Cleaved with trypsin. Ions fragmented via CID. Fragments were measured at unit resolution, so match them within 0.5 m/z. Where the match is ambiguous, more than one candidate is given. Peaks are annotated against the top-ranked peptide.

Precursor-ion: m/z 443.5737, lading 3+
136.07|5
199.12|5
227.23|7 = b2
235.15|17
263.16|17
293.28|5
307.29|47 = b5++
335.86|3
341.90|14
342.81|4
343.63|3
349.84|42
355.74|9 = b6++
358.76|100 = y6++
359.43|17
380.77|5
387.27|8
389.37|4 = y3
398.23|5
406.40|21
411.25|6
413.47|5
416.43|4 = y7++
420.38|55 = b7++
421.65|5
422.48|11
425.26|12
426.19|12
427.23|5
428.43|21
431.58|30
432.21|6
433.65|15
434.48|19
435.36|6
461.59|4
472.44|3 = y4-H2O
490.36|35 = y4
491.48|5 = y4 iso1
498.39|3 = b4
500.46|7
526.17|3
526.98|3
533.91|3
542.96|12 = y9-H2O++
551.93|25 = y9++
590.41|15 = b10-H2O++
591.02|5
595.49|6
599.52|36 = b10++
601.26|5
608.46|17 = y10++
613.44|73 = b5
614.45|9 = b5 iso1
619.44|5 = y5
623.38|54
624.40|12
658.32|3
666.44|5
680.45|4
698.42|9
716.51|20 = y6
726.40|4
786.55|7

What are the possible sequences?
LLRDDPETKEI (99%)

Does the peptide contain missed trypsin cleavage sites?
Missed after R3 and K9; count 2.

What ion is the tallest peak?
Identity of m/z 358.76: y6++ - the last 6 residues (PETKEI), charge 2+.

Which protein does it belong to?
Integrin alpha second immunoglobulin-like domain-containing protein (A0A8W8M8W7), residues 1111 to 1121.

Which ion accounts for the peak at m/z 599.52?
m/z: 599.52 | Ion: b10++ | Description: the first 10 residues (LLRDDPETKE), charge 2+